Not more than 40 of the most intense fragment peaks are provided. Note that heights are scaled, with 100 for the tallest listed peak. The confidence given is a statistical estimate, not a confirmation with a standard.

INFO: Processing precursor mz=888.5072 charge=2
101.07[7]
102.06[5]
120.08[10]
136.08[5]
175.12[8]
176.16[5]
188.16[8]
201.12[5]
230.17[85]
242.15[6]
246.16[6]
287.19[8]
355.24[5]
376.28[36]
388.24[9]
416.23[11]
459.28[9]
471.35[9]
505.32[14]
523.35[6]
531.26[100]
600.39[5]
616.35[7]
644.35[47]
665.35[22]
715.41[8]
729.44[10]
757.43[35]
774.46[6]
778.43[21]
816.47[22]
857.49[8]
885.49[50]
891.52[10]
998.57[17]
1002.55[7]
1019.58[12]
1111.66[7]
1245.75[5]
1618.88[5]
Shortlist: {"(+229.16)-GEDLIQILC(+57.02)EK(+229.16)": "very strong, 99%"}
Monoisotopic mass: 1774.9905 Da
Mass error: +5.3 ppm
Explained intensity: 82%
Bonds covered: 10 of 10
Protein: Hematopoietic progenitor cell antigen CD34 (Cd34, Q64314)
Neutral mass: 1775.000 Da
Order not shown by the fragments: none
Peak identities:
101.07[7] Q immonium
102.06[5] E immonium
120.08[10] ?
136.08[5] ?
175.12[8] ?
176.16[5] ?
188.16[8] ?
201.12[5] ?
230.17[85] tag ion
242.15[6] internal IQ
246.16[6] ?
287.19[8] b1
355.24[5] internal LIQ
376.28[36] y1
388.24[9] a2
416.23[11] b2
459.28[9] ?
471.35[9] ?
505.32[14] y2
523.35[6] ?
531.26[100] b3
600.39[5] ?
616.35[7] a4
644.35[47] b4
665.35[22] y3
715.41[8] ?
729.44[10] a5
757.43[35] b5
774.46[6] ?
778.43[21] y4
816.47[22] ?
857.49[8] a6
885.49[50] b6
891.52[10] y5
998.57[17] b7
1002.55[7] y6-NH3
1019.58[12] y6
1111.66[7] b8
1245.75[5] y8
1618.88[5] ?

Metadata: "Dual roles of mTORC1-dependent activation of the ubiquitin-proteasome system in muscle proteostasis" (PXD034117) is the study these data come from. Sampled organism(s): Mus musculus. Sample conditions: material: skeletal muscle. Peptides were generated by digestion with trypsin. The spectra were recorded on Q Exactive HF.